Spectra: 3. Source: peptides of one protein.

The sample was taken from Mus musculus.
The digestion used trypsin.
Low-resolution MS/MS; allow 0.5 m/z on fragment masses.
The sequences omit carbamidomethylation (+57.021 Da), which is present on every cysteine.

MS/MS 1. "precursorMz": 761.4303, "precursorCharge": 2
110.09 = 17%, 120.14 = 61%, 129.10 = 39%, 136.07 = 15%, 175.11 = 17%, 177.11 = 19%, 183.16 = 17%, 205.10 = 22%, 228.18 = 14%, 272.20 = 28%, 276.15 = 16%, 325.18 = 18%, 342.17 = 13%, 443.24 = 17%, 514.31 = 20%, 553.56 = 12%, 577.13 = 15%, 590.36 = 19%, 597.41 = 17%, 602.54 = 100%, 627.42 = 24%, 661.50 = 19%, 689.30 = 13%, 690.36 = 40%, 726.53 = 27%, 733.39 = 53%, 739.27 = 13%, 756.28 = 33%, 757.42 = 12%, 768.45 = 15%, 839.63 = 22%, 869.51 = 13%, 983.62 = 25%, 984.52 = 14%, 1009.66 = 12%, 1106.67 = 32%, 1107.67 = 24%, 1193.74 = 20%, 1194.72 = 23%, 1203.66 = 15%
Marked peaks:
120.14 → imm F
175.11 → y1+
272.20 → y2-NH3+
443.24 → y4+
514.31 → y5+
602.54 → y12++
627.42 → y6+
726.53 → y7+
733.39 → y14++
768.45 → a8+
839.63 → y8+
1009.66 → y10+
1106.67 → y11+
1107.67 → y11+ isotope
1203.66 → y12+
Call: GNFPPGLLVIAPGNR - firm, 99%

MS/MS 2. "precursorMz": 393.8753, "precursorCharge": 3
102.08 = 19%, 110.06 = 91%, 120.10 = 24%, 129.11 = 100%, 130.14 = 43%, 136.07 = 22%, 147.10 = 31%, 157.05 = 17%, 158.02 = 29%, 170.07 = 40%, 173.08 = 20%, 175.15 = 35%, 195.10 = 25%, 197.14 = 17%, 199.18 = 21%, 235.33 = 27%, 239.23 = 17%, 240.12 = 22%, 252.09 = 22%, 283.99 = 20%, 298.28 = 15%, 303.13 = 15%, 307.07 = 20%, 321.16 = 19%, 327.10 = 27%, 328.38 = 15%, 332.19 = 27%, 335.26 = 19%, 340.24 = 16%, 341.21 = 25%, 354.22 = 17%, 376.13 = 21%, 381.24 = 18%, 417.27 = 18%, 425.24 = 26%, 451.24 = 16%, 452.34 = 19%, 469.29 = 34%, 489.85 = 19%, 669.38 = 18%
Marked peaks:
110.06 → imm H
129.11 → y1-H2O+
147.10 → y1+
195.10 → b2-NH3+ or y5+++
235.33 → y4++
332.19 → y3+
335.26 → y6++
341.21 → b3+
381.24 → b4-NH3+
451.24 → y4-H2O+
469.29 → y4+
669.38 → y6+
Call: NPEGLSLHNAK - firm, 99%

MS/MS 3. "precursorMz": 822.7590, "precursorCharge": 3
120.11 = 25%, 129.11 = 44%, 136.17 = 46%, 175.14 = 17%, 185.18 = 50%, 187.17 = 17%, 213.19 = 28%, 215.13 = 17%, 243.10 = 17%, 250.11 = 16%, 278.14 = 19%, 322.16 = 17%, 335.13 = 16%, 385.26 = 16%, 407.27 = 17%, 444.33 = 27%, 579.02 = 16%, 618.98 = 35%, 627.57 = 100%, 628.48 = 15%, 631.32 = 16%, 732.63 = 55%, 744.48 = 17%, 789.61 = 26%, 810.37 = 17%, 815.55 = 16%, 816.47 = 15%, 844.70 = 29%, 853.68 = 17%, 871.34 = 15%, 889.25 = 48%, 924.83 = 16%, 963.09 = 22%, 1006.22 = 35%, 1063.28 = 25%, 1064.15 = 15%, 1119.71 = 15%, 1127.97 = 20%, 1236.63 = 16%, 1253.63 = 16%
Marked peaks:
120.11 → imm F
175.14 → y1+
185.18 → a2+
213.19 → b2+
444.33 → y3+
579.02 → y9++
627.57 → y10++
732.63 → y12++
744.48 → b7-NH3+
789.61 → y13++
844.70 → y14-H2O++
853.68 → y14++
871.34 → b8-H2O+
1006.22 → y17++
1063.28 → y18++
1127.97 → y19++
1236.63 → y10-NH3+
1253.63 → y10+
Call: VLENSFAQNPLPPEEELDRLR - firm, 99%

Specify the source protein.
Zinc fingers and homeoboxes protein 3 (Zhx3, Q8C0Q2).

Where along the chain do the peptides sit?
NPEGLSLHNAK (120-130), VLENSFAQNPLPPEEELDRLR (621-641), GNFPPGLLVIAPGNR (828-842).

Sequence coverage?
Sequence coverage: 47/951 residues, 5%.